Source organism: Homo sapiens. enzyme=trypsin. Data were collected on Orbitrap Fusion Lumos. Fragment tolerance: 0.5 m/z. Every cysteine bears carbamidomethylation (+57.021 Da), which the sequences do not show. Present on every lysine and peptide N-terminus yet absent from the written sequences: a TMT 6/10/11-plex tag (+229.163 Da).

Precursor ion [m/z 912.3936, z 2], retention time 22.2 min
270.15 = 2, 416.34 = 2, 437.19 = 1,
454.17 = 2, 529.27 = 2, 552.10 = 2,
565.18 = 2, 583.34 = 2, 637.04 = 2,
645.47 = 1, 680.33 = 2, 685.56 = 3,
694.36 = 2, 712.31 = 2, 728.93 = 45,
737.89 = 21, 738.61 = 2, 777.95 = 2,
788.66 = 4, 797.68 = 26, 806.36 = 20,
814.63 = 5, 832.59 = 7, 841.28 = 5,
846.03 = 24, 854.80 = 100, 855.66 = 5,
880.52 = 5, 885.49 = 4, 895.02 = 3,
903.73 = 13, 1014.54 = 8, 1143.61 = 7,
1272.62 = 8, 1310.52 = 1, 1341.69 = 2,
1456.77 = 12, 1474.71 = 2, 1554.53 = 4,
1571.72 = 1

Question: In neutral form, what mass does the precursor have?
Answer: Result 1822.773 Da; calc: (m/z − 1.00728) × 2.

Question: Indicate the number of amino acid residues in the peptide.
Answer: Residue count: 12.

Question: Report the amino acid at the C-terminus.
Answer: Asparagine, N.

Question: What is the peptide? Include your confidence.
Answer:
1) WLREAEEES(ph)DHN [almost certain]

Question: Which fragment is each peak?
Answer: 270.15 is y2 +HN, 552.10 is y4 +S(ph)D, 685.56 is b3 +WLR, 814.63 is b4 +E, 885.49 is b5 +A, 1014.54 is b6 +E, 1143.61 is b7 +E, 1272.62 is b8 +E, 1554.53 is b10 +S(ph)D, 777.95 is b10(2+), 454.17 is y4-H3PO4, 583.34 is y5-H3PO4, 712.31 is y6-H3PO4, 841.28 is y7-H3PO4, 1310.52 is y11-H3PO4, 1341.69 is b9-H3PO4, 1456.77 is b10-H3PO4, 728.93 is b10-H3PO4(2+), 797.68 is b11-H3PO4(2+), 903.73 is prec-H2O(2+)

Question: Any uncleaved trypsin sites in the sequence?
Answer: Yes, 1: after R3.